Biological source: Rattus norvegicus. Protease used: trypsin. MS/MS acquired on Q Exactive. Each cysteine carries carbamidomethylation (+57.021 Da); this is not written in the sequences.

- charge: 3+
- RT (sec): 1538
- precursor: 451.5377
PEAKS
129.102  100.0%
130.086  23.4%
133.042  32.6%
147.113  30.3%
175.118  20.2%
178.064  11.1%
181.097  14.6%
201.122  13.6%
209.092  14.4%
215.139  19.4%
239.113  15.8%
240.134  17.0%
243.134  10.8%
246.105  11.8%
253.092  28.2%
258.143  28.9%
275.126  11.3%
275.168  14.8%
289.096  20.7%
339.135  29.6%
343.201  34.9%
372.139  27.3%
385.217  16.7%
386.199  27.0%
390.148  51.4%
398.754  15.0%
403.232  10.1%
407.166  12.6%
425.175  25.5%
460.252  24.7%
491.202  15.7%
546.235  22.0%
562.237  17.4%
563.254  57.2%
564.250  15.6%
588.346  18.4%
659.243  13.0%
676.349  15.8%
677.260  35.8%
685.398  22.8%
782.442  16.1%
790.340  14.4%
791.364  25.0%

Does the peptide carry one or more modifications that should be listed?
Modifications to report: none.

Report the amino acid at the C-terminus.
Lysine, symbol K.

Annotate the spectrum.
y(1)-H2O = 129.102; y(4) = 563.254; b(3) = 390.148; b(6) = 677.260; imm(C(cam)) = 133.042; y(1) = 147.113; b(6)²⁺ = 339.135; y(2)-NH3 = 258.143; b(2) = 253.092; b(3)-H2O = 372.139; y(3)-NH3 = 386.199; int HTAD = 425.175; y(6) = 791.364; y(1)-NH3 = 130.086; y(4)-NH3 = 546.235; int CQ = 289.096; b(5) = 562.237; y(3)-H2O = 385.217; y(5) = 676.349; int HT = 239.113; b(4) = 491.202; y(2) = 275.168; b(7) = 790.340; b(6)-H2O = 659.243; b(4)²⁺ = 246.105; int HH = 275.126; y(3) = 403.232

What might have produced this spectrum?
DHHTADLCQQK
Estimated probability: 99%

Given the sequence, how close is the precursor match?
With a calculated m/z of 451.5386, the error comes to -1.9 ppm.